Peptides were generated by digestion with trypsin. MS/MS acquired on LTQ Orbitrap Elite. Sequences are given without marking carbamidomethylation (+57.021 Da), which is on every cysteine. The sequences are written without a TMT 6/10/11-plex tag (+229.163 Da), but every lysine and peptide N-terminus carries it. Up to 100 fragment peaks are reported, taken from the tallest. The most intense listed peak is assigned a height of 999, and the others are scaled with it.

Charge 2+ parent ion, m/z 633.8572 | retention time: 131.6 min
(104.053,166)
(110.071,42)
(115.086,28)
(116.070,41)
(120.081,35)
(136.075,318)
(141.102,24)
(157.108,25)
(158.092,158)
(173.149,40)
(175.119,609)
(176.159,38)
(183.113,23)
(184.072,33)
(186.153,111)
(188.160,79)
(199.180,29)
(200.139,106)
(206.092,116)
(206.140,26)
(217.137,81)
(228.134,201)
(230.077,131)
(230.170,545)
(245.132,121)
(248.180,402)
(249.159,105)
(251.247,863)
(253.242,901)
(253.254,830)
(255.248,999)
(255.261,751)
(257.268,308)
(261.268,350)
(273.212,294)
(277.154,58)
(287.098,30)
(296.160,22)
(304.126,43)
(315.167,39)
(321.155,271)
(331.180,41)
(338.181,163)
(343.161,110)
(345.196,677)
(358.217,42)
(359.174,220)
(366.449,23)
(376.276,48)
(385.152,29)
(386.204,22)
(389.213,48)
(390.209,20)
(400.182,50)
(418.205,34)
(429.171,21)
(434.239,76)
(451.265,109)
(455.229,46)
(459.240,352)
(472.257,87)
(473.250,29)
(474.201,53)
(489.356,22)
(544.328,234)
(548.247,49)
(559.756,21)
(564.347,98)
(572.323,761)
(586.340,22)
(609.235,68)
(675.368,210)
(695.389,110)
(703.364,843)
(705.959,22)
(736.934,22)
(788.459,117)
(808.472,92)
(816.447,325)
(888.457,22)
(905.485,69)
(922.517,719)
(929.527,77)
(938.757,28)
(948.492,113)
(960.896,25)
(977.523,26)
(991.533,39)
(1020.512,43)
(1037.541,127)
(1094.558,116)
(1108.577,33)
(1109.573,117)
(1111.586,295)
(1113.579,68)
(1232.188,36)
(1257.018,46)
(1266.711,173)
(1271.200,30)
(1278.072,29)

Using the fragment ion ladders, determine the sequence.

The precursor's neutral mass is 1265.700 Da, given m/z 633.8572 and charge 2+.

y series, read from the C-terminus, beginning at water plus a proton (19.018):
y1 175.119: +156.101 = R
y2 338.181: +163.062 = Y
y3 451.265: +113.084 = L/I
y4 564.347: +113.082 = L/I
y5 695.389: +131.042 = M
y6 808.472: +113.083 = L/I
y7 922.517: +114.045 = N
Difference between MH+ and the last y ion: 344.19 = a mass that would fit D, after taking off the terminal +229.16

Here is the b series, read from the N-terminus and starting from a proton (1.007):
b1 345.196: +344.189 = a mass that would fit D, after taking off the terminal +229.16
b2 459.240: +114.044 = N
b3 572.323: +113.083 = L/I
b4 703.364: +131.041 = M
b5 816.447: +113.083 = L/I
b6 929.527: +113.080 = L/I
MH+ minus water minus the last b ion: 319.17 = maybe R + Y; order not shown

Together the steps give [344.189 Da]NLMLLYR, with each open stretch written as its mass. Mass does not tell L from I, so L stands for either.

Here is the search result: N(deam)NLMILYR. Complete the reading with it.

(tmt)-N(deam) weighs 344.190, for the gap of 344.189.
Peptide mass: 1265.700 Da (calculated).

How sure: 0.99
Peak assignments:
104.053: M immonium
136.075: Y immonium
157.108: y1-H2O
158.092: y1-NH3
175.119: y1
230.170: intact tag
321.155: y2-NH3
338.181: y2
345.196: b1
358.217: internal LMI
359.174: internal NLM
434.239: y3-NH3
451.265: y3
459.240: b2
472.257: internal NLMI
544.328: a3
564.347: y4
572.323: b3
675.368: a4
695.389: y5
703.364: b4
808.472: y6
816.447: b5
905.485: y7-NH3
922.517: y7
929.527: b6
1266.711: precursor